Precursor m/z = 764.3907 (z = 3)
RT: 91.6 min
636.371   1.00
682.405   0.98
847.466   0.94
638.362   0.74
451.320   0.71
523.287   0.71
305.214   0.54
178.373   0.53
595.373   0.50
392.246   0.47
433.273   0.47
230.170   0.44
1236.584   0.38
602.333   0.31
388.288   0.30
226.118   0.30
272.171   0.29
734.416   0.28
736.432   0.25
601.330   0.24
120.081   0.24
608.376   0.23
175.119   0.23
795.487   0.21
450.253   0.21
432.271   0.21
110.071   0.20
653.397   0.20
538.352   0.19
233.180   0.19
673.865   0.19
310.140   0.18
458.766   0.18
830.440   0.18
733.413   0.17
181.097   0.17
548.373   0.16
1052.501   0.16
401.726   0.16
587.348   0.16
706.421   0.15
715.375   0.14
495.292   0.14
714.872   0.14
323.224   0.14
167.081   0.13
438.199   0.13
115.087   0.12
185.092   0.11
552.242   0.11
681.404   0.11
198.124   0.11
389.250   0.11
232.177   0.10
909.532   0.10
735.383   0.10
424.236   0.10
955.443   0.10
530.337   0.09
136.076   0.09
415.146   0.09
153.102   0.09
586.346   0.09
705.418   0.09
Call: (tmtpro)-SMLQT(ph)PPDQNLSGSK(tmtpro) [0.99]
Precursor error: -1.0 ppm
Bonds covered: 10 of 14
Protein match: Serine/arginine repetitive matrix protein 2 (Srrm2, Q8BTI8)
Organism: Mus musculus
Fragment ions:
mz,ion
305.214,intact tag
310.140,internal PPD
392.246,b1
438.199,internal PPDQ
451.320,y1
495.292,a2
523.287,b2
538.352,y2
552.242,internal PPDQN
595.373,y3
608.376,a3
636.371,b3
673.865,y10^2
682.405,y4
795.487,y5
847.466,b5-98
909.532,y6

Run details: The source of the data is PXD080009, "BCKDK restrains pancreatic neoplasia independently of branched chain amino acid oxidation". Sample source (organism): Mus musculus. Recorded for this sample: material: pancreas tissue; extract: phosphopeptide enrichment (Fe-NTA). The protease here was trypsin. MS/MS on Orbitrap Fusion Lumos, fragmentation by HCD.